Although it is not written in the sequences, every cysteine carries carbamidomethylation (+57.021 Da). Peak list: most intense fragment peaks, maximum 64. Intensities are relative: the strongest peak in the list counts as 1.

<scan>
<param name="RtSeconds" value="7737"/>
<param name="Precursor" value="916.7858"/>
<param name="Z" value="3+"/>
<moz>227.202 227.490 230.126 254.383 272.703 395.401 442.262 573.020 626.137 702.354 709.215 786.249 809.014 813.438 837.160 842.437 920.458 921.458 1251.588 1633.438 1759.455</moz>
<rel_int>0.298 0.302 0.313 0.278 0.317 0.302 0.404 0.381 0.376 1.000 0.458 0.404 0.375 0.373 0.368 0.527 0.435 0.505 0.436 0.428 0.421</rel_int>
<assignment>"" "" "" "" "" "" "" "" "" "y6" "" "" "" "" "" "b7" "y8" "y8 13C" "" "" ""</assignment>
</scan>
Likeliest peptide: SREVLQEVLDTDLSNEAFPFSSHK (prob. 60%) or other (prob. 40%)
Measured neutral mass: 2747.336 Da

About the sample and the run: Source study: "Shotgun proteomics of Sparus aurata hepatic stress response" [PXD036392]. The sample analysed here came from Sparus aurata. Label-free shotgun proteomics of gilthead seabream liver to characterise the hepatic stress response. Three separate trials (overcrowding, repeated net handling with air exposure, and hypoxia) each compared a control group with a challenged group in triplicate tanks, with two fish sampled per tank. The proteins had been digested by trypsin. Acquisition instrument: Q Exactive.